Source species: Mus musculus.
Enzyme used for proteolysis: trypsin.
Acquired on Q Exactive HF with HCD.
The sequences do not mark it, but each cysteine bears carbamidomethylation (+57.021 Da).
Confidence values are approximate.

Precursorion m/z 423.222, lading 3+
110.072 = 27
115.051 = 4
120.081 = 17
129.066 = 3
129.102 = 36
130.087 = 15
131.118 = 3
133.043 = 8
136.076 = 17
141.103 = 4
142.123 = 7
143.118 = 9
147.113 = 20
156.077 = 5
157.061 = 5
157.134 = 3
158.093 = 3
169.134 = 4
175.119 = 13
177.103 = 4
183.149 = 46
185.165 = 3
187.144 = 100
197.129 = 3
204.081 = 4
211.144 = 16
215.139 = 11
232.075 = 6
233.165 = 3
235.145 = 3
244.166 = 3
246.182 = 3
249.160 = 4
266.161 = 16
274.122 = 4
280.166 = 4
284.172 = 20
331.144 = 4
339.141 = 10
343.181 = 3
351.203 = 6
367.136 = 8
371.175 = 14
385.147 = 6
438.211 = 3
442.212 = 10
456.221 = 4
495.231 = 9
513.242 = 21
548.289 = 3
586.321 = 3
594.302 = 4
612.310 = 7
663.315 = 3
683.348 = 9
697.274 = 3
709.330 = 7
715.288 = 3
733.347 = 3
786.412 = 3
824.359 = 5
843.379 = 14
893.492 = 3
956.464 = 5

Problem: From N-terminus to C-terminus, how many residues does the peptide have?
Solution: Residue count: 12.

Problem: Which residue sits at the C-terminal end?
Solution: Residue: lysine (K).

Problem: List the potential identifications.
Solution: TLPLCAVGGDHK [99%]

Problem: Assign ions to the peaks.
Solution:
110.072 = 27 H immonium
115.051 = 4 internal-GG
120.081 = 17 unknown
129.066 = 3 unknown
129.102 = 36 y1-H2O
130.087 = 15 y1-NH3
131.118 = 3 unknown
133.043 = 8 C(cam) immonium
136.076 = 17 unknown
141.103 = 4 unknown
142.123 = 7 unknown
143.118 = 9 unknown
147.113 = 20 y1
156.077 = 5 unknown
157.061 = 5 unknown
157.134 = 3 unknown
158.093 = 3 unknown
169.134 = 4 unknown
175.119 = 13 unknown
177.103 = 4 unknown
183.149 = 46 internal-LP-CO
185.165 = 3 unknown
187.144 = 100 a2
197.129 = 3 b2-H2O
204.081 = 4 internal-CA-CO
211.144 = 16 internal-LP
215.139 = 11 b2
232.075 = 6 internal-CA
233.165 = 3 unknown
235.145 = 3 unknown
244.166 = 3 unknown
246.182 = 3 unknown
249.160 = 4 unknown
266.161 = 16 y2-H2O
274.122 = 4 internal-LC
280.166 = 4 unknown
284.172 = 20 y2
331.144 = 4 internal-CAV
339.141 = 10 unknown
343.181 = 3 unknown
351.203 = 6 unknown
367.136 = 8 internal-GGDH
371.175 = 14 internal-PLC
385.147 = 6 unknown
438.211 = 3 y4-H2O
442.212 = 10 internal-PLCA
456.221 = 4 y4
495.231 = 9 y5-H2O
513.242 = 21 y5
548.289 = 3 unknown
586.321 = 3 unknown
594.302 = 4 y6-H2O
612.310 = 7 y6
663.315 = 3 unknown
683.348 = 9 y7
697.274 = 3 unknown
709.330 = 7 unknown
715.288 = 3 unknown
733.347 = 3 unknown
786.412 = 3 unknown
824.359 = 5 unknown
843.379 = 14 y8
893.492 = 3 unknown
956.464 = 5 y9

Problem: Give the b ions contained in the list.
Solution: b2.

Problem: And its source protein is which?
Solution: Nucleoporin Nup37 (Nup37, Q9CWU9), residues 307 to 318.

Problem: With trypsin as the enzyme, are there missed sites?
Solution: No missed sites.

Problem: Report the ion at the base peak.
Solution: Peak at m/z 187.144, assigned a2: the first 2 residues (TL), charge 1+, minus CO.